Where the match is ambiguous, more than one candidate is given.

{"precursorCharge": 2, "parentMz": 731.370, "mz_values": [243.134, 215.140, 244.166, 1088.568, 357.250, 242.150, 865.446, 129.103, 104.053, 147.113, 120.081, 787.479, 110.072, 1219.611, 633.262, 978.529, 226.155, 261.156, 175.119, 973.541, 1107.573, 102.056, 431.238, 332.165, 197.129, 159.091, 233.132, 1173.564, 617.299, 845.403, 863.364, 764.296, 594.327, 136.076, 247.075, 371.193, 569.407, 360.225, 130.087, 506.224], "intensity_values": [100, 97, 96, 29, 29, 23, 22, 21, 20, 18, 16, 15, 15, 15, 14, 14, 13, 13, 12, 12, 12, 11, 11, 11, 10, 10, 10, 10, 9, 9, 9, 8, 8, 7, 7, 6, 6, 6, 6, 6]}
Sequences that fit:
1. LEMDGESMLVIPK (confidence 99%)
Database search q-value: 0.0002
Taxon: Streptomyces rimosus
Observed mass: 1460.725 Da
Fragment matches: 147.113 y1, 244.166 y2, 357.250 y3, 569.407 y5, 787.479 y7, 973.541 y9, 1088.568 y10, 1219.611 y11, 243.134 b2, 129.103 y1-H2O, 130.087 y1-NH3, 226.155 y2-H2O, 215.140 a2, 247.075 internal MD, 332.165 internal SML, 102.056 Imm-E, 104.053 Imm-M

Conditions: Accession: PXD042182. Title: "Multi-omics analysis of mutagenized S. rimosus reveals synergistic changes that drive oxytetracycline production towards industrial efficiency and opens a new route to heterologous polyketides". Species sampled: Streptomyces rimosus subsp. rimosus. Sample details: material: cells. Protein digestion was performed with trypsin. The measurements were made on Q Exactive HF. Where isotope peaks gave a fragment's charge, it was converted to its singly charged m/z.